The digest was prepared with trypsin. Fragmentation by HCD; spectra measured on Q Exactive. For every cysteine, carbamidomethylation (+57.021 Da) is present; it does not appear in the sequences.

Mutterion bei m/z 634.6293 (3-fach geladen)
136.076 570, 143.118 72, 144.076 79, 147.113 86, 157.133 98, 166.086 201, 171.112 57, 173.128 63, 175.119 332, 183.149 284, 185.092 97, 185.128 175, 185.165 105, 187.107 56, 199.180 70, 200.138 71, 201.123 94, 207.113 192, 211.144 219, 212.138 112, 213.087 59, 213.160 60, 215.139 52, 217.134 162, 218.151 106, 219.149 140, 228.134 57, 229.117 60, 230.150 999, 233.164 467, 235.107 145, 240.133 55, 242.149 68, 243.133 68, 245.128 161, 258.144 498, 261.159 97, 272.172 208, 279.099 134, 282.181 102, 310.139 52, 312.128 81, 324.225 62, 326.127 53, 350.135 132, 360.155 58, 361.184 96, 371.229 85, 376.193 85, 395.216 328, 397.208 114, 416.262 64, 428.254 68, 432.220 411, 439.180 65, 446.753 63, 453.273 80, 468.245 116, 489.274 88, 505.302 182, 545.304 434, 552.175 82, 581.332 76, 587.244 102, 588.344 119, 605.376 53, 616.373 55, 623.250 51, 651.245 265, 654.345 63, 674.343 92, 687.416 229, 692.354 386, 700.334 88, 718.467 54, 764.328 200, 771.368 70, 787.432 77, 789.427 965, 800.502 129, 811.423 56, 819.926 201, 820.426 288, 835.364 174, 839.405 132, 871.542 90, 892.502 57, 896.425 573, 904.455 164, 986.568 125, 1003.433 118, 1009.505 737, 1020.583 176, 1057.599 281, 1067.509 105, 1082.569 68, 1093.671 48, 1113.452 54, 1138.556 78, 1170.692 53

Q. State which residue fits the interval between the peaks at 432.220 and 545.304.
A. Peak-to-peak difference 113.084; matches leucine or isoleucine (L/I), residue mass 113.084.

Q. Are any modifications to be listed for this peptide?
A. Yes: oxidation on M2 and oxidation on M4.

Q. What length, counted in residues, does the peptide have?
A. Length: 17 residues.

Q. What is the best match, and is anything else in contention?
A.
1. AM(+15.99)GM(+15.99)EVIAYDPFIAADR [99%]

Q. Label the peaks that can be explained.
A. {"789.427": "y7", "136.076": "immonium Y", "545.304": "y5", "432.220": "y4", "175.119": "y1", "395.216": "y7(2+)", "651.245": "b6", "764.328": "b7", "835.364": "b8", "904.455": "y8", "350.135": "int AYD", "1067.509": "y9", "361.184": "y3", "700.334": "b7-CH4SO", "552.175": "b5", "1138.556": "y10", "771.368": "b8-CH4SO", "360.155": "int DPF", "1113.452": "b10", "623.250": "a6"}

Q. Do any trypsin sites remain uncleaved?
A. No missed cleavages.

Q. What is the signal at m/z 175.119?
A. The ion at m/z 175.119 is y1, corresponding to the last residue (R), charge 1+.

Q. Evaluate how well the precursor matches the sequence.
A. The error is -2.0 ppm, given a calculated m/z of 634.6306.

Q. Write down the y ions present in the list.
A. y1, y3, y4, y5, y7, y8, y9 and y10.